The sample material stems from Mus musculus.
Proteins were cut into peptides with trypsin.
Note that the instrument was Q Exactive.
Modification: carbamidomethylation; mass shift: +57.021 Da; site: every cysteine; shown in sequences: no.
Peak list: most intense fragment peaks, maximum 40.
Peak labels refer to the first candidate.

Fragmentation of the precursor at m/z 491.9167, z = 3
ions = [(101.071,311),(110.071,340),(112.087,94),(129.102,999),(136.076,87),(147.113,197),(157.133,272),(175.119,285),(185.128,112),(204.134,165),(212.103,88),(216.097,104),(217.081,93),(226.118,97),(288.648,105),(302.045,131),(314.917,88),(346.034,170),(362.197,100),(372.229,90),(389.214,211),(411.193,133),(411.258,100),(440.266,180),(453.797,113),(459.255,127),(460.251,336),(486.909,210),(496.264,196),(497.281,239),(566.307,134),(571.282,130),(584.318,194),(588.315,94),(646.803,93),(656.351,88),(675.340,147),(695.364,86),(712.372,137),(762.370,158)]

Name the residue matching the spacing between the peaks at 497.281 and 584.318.
Here the gap is 87.037, a match for serine (S) with its residue mass of 87.032.

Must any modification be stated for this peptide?
No modifications to list.

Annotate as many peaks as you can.
y1+	147.11
y2+	204.13
y4+	389.21
y5+	460.25
y6+	588.32
y7+	675.34
y8+	762.37
b5+	497.28
b6+	584.32
b7+	712.37
y1-H2O+	129.10
y6-NH3+	571.28
b6-H2O+	566.31
immonium Q	101.07
immonium R-NH3	112.09

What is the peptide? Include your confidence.
* RPSVGSQSSQAGQGK 0.99